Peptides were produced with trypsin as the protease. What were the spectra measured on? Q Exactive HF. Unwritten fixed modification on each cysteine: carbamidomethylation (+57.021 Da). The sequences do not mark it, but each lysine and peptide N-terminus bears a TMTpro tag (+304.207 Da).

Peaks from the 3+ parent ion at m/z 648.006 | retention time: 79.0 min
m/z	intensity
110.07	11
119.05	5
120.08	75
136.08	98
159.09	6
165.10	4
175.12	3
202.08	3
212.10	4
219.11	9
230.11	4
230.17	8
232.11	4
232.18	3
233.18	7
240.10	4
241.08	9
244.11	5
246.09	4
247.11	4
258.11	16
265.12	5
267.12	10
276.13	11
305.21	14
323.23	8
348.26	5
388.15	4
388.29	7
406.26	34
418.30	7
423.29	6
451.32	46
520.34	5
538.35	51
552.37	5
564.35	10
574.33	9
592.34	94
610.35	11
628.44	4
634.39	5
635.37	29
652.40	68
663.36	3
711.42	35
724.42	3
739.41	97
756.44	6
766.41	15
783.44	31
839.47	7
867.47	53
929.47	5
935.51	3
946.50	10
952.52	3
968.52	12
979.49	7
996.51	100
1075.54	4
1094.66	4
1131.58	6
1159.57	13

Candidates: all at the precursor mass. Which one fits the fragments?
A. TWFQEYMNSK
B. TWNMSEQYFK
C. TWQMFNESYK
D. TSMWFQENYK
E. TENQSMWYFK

Choice A (TWFQEYMNSK). b and y ions with a match: 12 for A, 3 for B, 3 for C, 2 for D and 2 for E.

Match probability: 0.99
Peak annotations: 451.32 is y1+ | 538.35 is y2+ | 652.40 is y3+ | 783.44 is y4+ | 946.50 is y5+ | 1075.54 is y6+ | 406.26 is b1+ | 592.34 is b2+ | 739.41 is b3+ | 867.47 is b4+ | 996.51 is b5+ | 1159.57 is b6+ | 520.34 is y2-H2O+ | 634.39 is y3-H2O+ | 635.37 is y3-NH3+ | 766.41 is y4-NH3+ | 929.47 is y5-NH3+ | 574.33 is b2-H2O+ | 979.49 is b5-NH3+ | 564.35 is a2+ | 711.42 is a3+ | 839.47 is a4+ | 968.52 is a5+ | 1131.58 is a6+ | 202.08 is int NS | 230.11 is int QE-CO | 240.10 is int QE-H2O | 246.09 is int MN | 258.11 is int QE | 276.13 is int FQ | 120.08 is Imm-F | 136.08 is Imm-Y | 159.09 is Imm-W | 305.21 is cleaved tag